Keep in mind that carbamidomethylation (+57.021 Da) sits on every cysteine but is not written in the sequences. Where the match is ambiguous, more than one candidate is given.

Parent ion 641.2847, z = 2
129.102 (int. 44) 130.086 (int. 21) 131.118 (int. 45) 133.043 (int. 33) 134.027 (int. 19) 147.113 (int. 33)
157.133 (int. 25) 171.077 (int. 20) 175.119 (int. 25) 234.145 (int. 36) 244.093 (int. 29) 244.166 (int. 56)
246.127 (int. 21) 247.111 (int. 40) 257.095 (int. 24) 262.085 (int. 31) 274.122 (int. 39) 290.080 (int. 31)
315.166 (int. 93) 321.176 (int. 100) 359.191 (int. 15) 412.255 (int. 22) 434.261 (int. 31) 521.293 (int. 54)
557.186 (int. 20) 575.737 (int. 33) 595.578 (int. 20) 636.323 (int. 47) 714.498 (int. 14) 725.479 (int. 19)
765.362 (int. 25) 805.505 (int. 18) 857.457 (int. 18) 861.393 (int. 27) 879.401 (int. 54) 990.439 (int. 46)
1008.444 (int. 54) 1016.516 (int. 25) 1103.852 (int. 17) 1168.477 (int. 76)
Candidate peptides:
- ICENQ[Deamidated]DSISSK - strong
- ICEN[Deamidated]QDSISSK - very weak
The fragments leave the site open.
Precursor mass error: -0.5 ppm
Share of listed intensity explained: 62%
Protein: Albumin (ALB, P02768)
Neutral mass: 1280.555 Da
Residues whose order the peaks leave open: none
Matched peaks for the first candidate: y1 +K at 147.11 | y2 +S at 234.15 | y3 +S at 321.18 | y4 +I at 434.26 | y5 +S at 521.29 | y6 +D at 636.32 | y7 +Q[Deamidated] at 765.36 | y8 +N at 879.40 | y9 +E at 1008.44 | y10 +C at 1168.48 | b2 +IC at 274.12 | y1-H2O at 129.10 | y1-NH3 at 130.09 | y8-H2O at 861.39 | y9-H2O at 990.44 | y10-H2O++ at 575.74 | a2 at 246.13 | internal EN at 244.09 | internal CE-CO at 262.09 | internal CE at 290.08 | imm C(cam) at 133.04

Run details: The biological source of the sample is Homo sapiens. Conditions of this sample: clinical group: histologically normal; time: adult; material: esophagus; extract: basic reversed-phase peptide fractionation; method: basic reversed-phase fractionation, LTQ Orbitrap Elite; fraction: 14. These are HCD spectra.